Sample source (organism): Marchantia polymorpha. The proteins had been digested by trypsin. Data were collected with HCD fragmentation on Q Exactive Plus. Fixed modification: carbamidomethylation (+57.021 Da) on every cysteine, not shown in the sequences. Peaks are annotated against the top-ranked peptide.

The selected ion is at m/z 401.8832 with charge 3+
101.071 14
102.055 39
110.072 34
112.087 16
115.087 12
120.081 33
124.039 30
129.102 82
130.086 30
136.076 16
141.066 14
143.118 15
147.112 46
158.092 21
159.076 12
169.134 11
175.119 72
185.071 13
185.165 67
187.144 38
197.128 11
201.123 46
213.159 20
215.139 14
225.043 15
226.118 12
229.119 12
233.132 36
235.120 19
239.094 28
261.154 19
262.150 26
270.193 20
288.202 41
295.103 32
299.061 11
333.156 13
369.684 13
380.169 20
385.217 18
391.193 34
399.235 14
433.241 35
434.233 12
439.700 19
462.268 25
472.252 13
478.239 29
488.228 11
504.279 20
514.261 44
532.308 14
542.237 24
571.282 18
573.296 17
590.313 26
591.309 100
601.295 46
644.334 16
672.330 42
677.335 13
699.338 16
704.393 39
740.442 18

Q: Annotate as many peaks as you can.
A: 147.112 -> y1, 261.154 -> y2, 433.241 -> y4, 532.308 -> y5, 270.193 -> b2, 385.217 -> b3, 472.252 -> b4, 601.295 -> b5, 672.330 -> b6, 129.102 -> y1-H2O, 130.086 -> y1-NH3, 573.296 -> a5, 644.334 -> a6, 102.055 -> immonium E, 112.087 -> immonium R-NH3

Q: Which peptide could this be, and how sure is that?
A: RLDSEAVTANK 99%

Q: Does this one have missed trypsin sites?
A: Yes, 1: after R1.

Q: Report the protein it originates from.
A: TCHQD class glutathione S-transferase (AXG93_1913s1750, A0A176WKB0), residues 174 to 184.

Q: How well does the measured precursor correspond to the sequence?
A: The error is +1.9 ppm relative to the theoretical m/z of 401.8824.